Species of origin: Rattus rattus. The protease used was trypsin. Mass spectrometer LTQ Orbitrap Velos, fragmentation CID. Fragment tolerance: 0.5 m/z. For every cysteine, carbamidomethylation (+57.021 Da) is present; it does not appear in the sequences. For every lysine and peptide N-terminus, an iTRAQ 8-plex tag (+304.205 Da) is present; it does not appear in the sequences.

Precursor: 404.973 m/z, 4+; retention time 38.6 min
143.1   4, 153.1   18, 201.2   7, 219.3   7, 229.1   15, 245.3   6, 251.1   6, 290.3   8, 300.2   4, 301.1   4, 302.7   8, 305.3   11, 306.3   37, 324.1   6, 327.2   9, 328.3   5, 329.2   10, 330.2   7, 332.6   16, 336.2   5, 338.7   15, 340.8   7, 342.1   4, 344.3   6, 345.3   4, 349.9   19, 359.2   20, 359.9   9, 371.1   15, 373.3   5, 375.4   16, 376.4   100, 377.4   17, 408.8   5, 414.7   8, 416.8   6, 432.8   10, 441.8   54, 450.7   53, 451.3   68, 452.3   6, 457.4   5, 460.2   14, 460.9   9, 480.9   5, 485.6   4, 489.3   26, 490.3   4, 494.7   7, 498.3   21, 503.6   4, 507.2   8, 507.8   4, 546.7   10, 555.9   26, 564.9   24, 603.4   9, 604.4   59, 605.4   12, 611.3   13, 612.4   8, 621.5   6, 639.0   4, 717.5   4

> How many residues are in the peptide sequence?
9 residues in total.

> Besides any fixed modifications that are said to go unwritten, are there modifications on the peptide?
No modifications to list.

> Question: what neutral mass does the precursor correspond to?
First m/z − 1.00728, then × 4: 1615.863 Da.

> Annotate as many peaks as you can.
306.3 -> y2++, 349.9 -> y3++, 359.2 -> b4++, 376.4 -> b1, 377.4 -> b1 iso1, 416.8 -> b5++, 441.8 -> y5-H2O++, 450.7 -> y5++, 451.3 -> y1, 452.3 -> y1 iso1, 460.2 -> b6++, 489.3 -> b2, 490.3 -> b2 iso1, 498.3 -> y6-H2O++, 555.9 -> y7-H2O++, 564.9 -> y7++, 604.4 -> b3, 605.4 -> b3 iso1, 611.3 -> y2, 621.5 -> y8++, 717.5 -> b4

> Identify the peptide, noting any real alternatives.
ALDLDSSCK
Probability: 0.99

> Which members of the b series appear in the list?
b1, b2, b3, b4, b5 and b6.

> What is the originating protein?
Stress-induced-phosphoprotein 1 (Stip1, O35814, Rattus norvegicus), residues 454 to 462.

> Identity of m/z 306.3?
m/z 306.3 is assigned as y2++, that is, the last 2 residues (CK), charge 2+.

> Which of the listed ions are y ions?
y1, y2, y3, y5, y7 and y8.